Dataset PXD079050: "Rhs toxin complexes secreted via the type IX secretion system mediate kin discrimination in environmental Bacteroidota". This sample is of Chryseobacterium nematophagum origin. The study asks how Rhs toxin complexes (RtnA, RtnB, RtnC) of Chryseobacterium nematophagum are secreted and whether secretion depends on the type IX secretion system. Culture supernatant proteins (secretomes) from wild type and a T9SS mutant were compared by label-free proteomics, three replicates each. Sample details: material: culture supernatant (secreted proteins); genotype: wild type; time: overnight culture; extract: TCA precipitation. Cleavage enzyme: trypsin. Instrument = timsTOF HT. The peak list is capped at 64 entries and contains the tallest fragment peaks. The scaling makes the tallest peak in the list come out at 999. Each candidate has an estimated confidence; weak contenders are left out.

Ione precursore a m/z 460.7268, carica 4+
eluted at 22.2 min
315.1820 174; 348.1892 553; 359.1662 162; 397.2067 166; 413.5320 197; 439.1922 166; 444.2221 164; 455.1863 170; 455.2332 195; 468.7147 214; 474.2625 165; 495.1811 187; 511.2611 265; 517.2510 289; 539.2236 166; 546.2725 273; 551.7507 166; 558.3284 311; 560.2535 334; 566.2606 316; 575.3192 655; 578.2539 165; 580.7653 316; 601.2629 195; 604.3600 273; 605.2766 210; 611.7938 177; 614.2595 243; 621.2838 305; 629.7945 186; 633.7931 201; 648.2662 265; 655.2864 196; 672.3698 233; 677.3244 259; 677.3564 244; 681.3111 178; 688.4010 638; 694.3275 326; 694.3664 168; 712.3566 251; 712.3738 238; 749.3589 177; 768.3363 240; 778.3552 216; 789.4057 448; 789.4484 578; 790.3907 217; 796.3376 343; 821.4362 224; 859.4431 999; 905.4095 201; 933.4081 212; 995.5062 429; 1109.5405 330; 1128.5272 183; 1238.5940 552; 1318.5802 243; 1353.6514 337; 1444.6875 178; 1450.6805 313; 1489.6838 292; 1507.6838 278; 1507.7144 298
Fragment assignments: 348.1892 y4 | 575.3192 y6 +IN | 712.3738 y7 +H | 859.4431 y8 +F | 1353.6514 y12 | 677.3244 y12^2 | 1450.6805 y13 +P | 1507.7144 y14 +G | 1128.5272 b10 | 517.2510 b14^3 | 444.2221 y5-H2O | 694.3664 y7-H2O | 611.7938 y11-NH3^2 | 1489.6838 y14-H2O | 315.1820 b3-H2O | 712.3566 b7-H2O
Proposed peptides:
1. GFKGPNENHFHINGGSK	almost certain, 99%
Formula: C81H118N26O24 | Error: -1.7 ppm | Intensity explained: 30% | Bonds covered: 8 of 16 | Precursor neutral mass: 1838.878 Da